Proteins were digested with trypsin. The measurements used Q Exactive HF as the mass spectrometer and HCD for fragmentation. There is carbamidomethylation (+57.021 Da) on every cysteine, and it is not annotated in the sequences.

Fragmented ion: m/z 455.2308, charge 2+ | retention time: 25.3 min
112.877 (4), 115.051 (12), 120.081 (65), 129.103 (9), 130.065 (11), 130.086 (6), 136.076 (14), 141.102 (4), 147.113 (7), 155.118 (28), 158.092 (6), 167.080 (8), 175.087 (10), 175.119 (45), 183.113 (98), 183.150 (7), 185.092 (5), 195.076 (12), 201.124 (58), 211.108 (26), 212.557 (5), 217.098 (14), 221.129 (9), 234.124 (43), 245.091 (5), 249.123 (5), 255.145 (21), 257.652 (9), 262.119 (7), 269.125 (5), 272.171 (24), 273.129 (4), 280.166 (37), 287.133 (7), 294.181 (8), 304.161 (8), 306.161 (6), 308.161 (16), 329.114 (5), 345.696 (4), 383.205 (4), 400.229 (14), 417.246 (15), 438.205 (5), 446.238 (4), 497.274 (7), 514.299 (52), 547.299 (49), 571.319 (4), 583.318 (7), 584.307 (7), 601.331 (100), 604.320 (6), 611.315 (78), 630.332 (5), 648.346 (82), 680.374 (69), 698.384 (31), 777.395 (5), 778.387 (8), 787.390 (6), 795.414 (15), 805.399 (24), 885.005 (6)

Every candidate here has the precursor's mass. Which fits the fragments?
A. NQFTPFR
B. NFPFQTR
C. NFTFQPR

It's C: NFTFQPR.

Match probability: 99%
Peak annotations: Imm-F (120.081), y1-NH3 (158.092), y1 (175.119), a2 (234.124), b2-NH3 (245.091), y2-NH3 (255.145), b2 (262.119), y2 (272.171), y3-NH3 (383.205), y3 (400.229), y4 (547.299), y5-H2O (630.332), y5 (648.346), y6-NH3 (778.387), y6 (795.414)